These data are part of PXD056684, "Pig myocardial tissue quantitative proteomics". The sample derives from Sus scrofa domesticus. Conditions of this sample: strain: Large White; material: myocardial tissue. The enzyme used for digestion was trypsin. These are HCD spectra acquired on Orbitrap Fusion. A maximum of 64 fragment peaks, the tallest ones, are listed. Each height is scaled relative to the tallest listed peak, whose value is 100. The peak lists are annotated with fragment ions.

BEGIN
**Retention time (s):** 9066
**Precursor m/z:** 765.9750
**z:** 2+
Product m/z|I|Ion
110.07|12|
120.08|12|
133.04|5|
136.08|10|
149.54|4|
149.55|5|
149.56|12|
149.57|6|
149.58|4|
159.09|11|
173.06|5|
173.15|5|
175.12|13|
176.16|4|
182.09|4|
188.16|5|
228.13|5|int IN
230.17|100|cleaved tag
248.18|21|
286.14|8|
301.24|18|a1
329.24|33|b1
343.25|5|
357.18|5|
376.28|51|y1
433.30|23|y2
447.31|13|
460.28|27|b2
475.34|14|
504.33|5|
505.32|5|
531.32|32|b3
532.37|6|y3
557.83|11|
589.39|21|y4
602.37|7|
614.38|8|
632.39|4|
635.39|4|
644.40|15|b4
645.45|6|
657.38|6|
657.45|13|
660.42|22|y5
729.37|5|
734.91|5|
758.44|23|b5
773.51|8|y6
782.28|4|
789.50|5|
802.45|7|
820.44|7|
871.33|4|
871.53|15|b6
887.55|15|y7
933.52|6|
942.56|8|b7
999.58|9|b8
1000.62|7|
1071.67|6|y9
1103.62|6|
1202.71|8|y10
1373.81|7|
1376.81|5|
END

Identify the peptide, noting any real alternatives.
(tmt)-VMAINLAGVGK(tmt)
Match confidence: 99%

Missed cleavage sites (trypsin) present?
None were missed.

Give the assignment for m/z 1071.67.
You are looking at y9 at m/z 1071.67, which corresponds to the last 9 residues (AINLAGVGK), charge 1+.

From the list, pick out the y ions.
y1, y2, y3, y4, y5, y6, y7, y9 and y10.

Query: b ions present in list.
b1, b2, b3, b4, b5, b6, b7 and b8.